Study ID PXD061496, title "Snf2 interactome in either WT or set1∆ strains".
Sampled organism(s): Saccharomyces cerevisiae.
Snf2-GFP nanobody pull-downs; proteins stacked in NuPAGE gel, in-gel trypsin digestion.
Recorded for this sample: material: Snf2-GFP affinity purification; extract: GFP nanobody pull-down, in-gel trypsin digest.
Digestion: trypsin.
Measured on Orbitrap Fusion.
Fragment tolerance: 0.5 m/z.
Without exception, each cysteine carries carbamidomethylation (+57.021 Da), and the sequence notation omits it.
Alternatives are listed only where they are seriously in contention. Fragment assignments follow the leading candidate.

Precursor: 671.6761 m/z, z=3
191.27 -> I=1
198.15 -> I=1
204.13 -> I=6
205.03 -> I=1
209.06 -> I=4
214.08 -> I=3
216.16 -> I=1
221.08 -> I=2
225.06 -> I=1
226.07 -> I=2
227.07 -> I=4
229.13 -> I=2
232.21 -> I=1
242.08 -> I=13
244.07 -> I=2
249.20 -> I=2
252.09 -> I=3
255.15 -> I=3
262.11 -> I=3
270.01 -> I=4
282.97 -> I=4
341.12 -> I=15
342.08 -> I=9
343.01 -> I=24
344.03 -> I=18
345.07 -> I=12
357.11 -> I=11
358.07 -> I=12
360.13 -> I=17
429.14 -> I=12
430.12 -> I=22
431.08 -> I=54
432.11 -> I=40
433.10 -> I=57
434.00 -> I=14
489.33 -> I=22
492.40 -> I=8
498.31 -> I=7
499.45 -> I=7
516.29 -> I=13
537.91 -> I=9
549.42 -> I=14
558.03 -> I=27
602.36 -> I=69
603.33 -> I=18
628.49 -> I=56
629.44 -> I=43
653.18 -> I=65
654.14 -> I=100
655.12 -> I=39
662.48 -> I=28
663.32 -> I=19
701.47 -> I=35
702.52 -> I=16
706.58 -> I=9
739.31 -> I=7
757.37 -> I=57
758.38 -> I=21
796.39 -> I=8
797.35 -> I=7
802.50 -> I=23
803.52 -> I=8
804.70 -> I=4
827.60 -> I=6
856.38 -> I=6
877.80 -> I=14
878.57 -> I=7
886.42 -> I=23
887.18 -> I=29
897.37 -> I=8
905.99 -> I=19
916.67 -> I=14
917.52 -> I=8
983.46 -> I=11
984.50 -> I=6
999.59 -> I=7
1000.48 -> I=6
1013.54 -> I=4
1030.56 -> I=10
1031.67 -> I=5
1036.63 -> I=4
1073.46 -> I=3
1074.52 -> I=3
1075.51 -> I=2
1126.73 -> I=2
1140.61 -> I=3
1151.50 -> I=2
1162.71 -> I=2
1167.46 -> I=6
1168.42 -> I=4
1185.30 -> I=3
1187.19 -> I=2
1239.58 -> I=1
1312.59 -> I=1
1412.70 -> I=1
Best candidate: none found
Measured neutral mass: 2012.006 Da